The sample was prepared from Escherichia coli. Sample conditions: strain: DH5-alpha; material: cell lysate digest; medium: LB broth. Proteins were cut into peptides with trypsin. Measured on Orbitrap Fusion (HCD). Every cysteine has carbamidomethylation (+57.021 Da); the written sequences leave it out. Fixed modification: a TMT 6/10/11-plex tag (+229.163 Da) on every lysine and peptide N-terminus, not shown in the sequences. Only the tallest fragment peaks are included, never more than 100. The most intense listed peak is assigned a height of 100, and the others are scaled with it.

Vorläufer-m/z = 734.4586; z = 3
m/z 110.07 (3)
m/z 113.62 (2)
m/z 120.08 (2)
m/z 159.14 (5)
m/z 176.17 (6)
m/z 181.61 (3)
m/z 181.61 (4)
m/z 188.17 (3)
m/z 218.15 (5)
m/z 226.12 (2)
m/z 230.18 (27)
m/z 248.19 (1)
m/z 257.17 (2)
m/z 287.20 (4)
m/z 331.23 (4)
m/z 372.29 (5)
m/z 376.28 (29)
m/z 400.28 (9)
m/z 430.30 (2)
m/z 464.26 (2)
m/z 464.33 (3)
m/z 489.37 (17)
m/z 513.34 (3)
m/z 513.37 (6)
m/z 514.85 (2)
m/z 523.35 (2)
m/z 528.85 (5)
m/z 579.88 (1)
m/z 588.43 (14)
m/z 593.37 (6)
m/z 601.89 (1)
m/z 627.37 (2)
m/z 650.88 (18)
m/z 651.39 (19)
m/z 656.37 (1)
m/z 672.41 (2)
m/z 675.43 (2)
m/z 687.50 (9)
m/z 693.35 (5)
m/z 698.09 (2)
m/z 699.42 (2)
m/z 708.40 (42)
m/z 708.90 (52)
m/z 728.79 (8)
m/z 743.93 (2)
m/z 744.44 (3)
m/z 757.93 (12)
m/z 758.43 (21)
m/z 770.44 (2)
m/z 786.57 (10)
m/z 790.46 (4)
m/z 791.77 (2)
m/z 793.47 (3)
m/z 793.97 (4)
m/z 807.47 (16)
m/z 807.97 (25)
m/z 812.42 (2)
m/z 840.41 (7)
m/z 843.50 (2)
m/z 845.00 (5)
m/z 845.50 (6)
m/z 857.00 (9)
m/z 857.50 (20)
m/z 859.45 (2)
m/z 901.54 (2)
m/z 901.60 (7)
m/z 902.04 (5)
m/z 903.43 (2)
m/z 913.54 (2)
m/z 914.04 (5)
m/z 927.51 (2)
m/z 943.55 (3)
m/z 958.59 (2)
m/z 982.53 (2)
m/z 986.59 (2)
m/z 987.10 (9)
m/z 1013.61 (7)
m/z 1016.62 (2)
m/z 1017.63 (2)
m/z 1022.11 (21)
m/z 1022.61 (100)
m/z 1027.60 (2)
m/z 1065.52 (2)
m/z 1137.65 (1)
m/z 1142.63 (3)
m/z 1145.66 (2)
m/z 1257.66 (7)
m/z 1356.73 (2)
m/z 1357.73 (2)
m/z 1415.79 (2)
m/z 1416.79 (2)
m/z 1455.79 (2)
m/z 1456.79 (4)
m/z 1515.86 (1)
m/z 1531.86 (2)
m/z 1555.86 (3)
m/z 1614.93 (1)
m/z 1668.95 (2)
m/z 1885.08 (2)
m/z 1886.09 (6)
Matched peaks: 376.28 (y1 +K); 489.37 (y2 +I); 588.43 (y3 +V); 687.50 (y4 +V); 786.57 (y5 +V); 901.60 (y6 +D); 1016.62 (y7 +D); 1145.66 (y8 +E); 845.00 (y11(2+) +GKE); 901.54 (y12(2+) +I); 287.20 (b1 +G); 400.28 (b2 +L); 513.37 (b3 +I); 464.33 (b5(2+) +GK); 528.85 (b6(2+) +E); 593.37 (b7(2+) +E); 650.88 (b8(2+) +D); 1415.79 (b9 +D); 708.40 (b9(2+)); 757.93 (b10(2+) +V); 807.47 (b11(2+) +V); 857.00 (b12(2+) +V); 913.54 (b13(2+) +I); 807.97 (y10-NH3(2+)); 372.29 (a2); 728.79 (parent-NH3(3+)); 651.39 (b8(2+) iso1); 708.90 (b9(2+) iso1); 758.43 (b10(2+) iso1); 845.50 (y11(2+) iso1); 1017.63 (y7 iso1); 1416.79 (b9 iso1)
Sequence: GLIGKEEDDVVVIK (0.99)
Modifications: only the fixed ones | Monoisotopic mass: 2200.3287 Da | Intensity explained: 51% | Bond coverage: 12 of 13 | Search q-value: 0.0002 | Source protein: Transcription elongation factor GreA (greA, P0A6W7) | Position in protein: 129-142 | Protein's organism: Escherichia coli